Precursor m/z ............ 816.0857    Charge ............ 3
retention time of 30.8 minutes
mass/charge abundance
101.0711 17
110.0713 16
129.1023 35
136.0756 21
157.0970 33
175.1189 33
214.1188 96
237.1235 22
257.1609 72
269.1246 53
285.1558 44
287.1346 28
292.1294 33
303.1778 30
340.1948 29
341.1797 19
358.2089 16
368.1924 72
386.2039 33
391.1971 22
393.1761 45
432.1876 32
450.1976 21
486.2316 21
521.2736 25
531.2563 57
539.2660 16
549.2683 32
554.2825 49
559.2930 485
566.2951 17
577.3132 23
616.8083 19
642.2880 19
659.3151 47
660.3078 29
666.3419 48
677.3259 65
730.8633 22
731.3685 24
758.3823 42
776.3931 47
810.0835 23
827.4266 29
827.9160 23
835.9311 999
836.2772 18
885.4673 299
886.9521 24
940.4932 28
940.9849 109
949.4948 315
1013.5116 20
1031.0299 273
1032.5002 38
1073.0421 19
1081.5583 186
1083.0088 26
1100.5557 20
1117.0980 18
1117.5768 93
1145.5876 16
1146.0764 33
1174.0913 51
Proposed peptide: VGGATYQVPLEVDPARSESLAMR (confidence 99%)
Modifications: none
Share of listed intensity explained: 89%
Source protein: Small ribosomal subunit protein uS7 (rpsG, B2UMU3)
Location: 81-103
Protein's organism: Akkermansia muciniphila
Annotated peaks: y1 = 175.12, y5 = 577.31, y8 = 949.49, y10 = 1117.58, y10^2 = 559.29, y11^2 = 616.81, y12^2 = 666.34, y13^2 = 730.86, y15^2 = 835.93, y16^2 = 885.47, y18^2 = 1031.03, y19^2 = 1081.56, y21^2 = 1145.59, y22^2 = 1174.09, b2 = 157.10, b3 = 214.12, b4 = 285.16, b5 = 386.20, b6 = 549.27, b7 = 677.33, b8 = 776.39, b16^2 = 827.43, y10-NH3 = 1100.56, y17-H2O^2 = 940.49, y17-NH3^2 = 940.98, y19-NH3^2 = 1073.04, b5-H2O = 368.19, b6-H2O = 531.26, b7-H2O = 659.32, b8-H2O = 758.38, a2 = 129.10, a4 = 257.16, a5 = 358.21, a6 = 521.27, p-H2O^3 = 810.08, internal GGAT = 287.13, internal YQ = 292.13, internal YQV = 391.20, internal TYQ = 393.18, internal PLEVD = 554.28, imm Q = 101.07, imm Y = 136.08, y13^2 isotope = 731.37

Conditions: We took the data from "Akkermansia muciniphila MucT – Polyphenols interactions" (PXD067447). Species of origin: Akkermansia muciniphila ATCC BAA-835. Experimental condition: strain: MucT (ATCC BAA-835); material: cells; medium: basal medium; treatment: vehicle control; time: 12 h. Enzyme used for proteolysis: trypsin. Spectra were acquired by HCD fragmentation; the instrument was Orbitrap Exploris 480.